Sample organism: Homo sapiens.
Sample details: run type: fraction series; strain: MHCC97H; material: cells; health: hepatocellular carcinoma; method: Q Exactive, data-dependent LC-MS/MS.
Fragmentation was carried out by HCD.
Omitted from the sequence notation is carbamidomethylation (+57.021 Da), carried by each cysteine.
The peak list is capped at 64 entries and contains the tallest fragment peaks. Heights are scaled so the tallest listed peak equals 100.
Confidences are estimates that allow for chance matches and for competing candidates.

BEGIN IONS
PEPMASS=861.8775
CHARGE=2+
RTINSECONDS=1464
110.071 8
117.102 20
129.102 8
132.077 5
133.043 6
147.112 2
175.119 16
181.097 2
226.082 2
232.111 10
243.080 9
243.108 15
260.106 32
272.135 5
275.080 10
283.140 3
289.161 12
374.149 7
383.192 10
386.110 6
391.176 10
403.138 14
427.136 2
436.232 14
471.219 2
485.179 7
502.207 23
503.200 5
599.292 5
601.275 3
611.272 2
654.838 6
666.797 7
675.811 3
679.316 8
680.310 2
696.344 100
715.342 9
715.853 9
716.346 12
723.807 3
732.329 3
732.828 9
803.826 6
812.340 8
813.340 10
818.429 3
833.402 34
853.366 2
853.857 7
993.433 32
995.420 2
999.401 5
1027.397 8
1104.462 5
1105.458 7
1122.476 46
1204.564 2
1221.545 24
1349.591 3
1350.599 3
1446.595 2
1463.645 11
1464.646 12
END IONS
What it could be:
1) VCNQVECHPYFNR | 0.99
Elemental formula: C73H107N23O22S2
Calculated monoisotopic mass: 1721.7402 Da
Precursor error: +0.1 ppm
Share of listed intensity explained: 76%
Protein match: Aldo-keto reductase family 1 member C3 (AKR1C3, P42330)
Protein positions: 187-199
Taxon: Homo sapiens
Stretches of unproven order: none
Annotation:
110.071 imm. H
133.043 imm. C(cam)
175.119 y1
232.111 a2
243.108 internal-NQ
260.106 b2
272.135 y2-NH3
275.080 internal-CN
289.161 y2
374.149 b3
403.138 internal-CNQ
427.136 internal-ECH
436.232 y3
471.219 internal-NQVE
485.179 b4-NH3
502.207 b4
599.292 y4
601.275 b5
611.272 y9++
666.797 y10-NH3++
679.316 y5-NH3
696.344 y5
723.807 y11-NH3++
732.329 y11++
803.826 y12-NH3++
812.340 y12++
833.402 y6
853.366 p-NH3++
993.433 y7
1027.397 b8
1104.462 y8-H2O
1105.458 y8-NH3
1122.476 y8
1221.545 y9
1349.591 y10
1350.599 y10 M+1
1463.645 y11
1464.646 y11 M+1